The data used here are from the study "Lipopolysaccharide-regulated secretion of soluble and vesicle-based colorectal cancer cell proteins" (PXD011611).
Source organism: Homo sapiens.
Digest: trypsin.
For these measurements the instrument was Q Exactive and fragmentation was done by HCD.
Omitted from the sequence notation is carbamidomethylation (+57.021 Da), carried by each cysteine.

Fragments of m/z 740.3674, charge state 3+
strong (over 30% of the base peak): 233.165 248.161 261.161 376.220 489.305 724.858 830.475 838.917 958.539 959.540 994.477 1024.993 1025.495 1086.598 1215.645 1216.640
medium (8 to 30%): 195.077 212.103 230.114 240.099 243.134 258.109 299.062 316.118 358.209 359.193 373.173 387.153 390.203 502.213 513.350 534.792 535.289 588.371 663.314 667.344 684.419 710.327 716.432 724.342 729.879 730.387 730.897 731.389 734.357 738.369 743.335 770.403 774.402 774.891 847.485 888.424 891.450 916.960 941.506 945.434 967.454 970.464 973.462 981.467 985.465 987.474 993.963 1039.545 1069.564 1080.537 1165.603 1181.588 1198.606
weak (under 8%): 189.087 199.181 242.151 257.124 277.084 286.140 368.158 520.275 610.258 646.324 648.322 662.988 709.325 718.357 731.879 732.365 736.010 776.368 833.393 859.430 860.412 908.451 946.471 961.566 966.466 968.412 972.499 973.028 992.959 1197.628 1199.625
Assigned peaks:
513.350 → y4+
684.419 → y6+
847.485 → y7+
667.344 → y12++
724.858 → y13++
774.402 → y14++
838.917 → y15++
916.960 → y16++
981.467 → y17++
1024.993 → y18++
973.462 → b9+
908.451 → y16-NH3++
734.357 → precursor-H2O+++
1025.495 → y18++ isotope
Interpretation: AVSEK[Formyl]EVDSGNDIYGNPIKR (confidence 0.60) / AVS[Formyl]EKEVDSGNDIYGNPIKR (confidence 0.25) / [Formyl]-AVSEKEVDSGNDIYGNPIKR (confidence 0.05)
The peaks do not settle the modification site.
Observed mass: 2218.080 Da